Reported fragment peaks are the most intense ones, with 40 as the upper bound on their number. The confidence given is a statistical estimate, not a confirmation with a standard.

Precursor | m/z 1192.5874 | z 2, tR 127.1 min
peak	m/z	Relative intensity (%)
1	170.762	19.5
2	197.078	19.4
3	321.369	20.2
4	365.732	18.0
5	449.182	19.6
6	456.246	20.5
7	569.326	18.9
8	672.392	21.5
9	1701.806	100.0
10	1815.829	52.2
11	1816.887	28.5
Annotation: y14 at 1701.806; y15 at 1815.829; b4 at 456.246; b5 at 569.326
Suggested sequence: VLENINPEENDMTLQELLNR - uncertain, 60%

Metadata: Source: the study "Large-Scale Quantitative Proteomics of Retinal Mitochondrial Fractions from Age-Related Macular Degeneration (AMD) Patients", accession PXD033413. Sample: Homo sapiens. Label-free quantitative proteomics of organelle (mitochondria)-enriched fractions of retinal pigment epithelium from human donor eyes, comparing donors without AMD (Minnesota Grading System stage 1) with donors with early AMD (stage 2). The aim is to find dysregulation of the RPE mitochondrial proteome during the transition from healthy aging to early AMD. Conditions of this sample: material: retinal pigment epithelium, organelle-enriched fraction; clinical group: no AMD (Minnesota Grading System stage 1). The protease used was trypsin. Data acquired on Orbitrap Fusion Lumos.